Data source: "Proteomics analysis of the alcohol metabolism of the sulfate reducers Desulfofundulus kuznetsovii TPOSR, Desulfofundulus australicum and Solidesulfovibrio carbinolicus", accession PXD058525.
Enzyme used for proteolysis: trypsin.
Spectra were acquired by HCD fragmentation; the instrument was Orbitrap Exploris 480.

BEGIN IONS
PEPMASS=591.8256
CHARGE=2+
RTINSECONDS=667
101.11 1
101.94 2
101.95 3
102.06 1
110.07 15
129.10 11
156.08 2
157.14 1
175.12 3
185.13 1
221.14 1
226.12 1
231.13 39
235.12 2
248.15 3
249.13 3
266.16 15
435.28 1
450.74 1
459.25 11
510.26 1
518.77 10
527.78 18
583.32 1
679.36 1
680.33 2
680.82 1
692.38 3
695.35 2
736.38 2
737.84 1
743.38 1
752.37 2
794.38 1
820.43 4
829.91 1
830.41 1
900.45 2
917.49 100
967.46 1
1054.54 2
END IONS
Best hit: KHPQQEFIR (prob. 99%)
Molecular formula: C53H83N17O14; Calculated mass: 1181.6305 Da; Intensity explained: 71%; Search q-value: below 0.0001; Observed mass: 1181.637 Da; Residues the ladder does not order: Q5-E6, F7-I8
Annotation: 101.11 is a1 | 110.07 is imm H | 175.12 is y1 | 226.12 is int PQ | 235.12 is int HP | 248.15 is b2-H2O | 249.13 is b2-NH3 | 266.16 is b2 | 435.28 is y3 | 450.74 is y7-NH3^2+ | 459.25 is y7^2+ | 518.77 is y8-H2O^2+ | 527.78 is y8^2+ | 583.32 is parent-NH3^2+ | 692.38 is y5 | 743.38 is int PQQEFI | 820.43 is y6 | 917.49 is y7 | 1054.54 is y8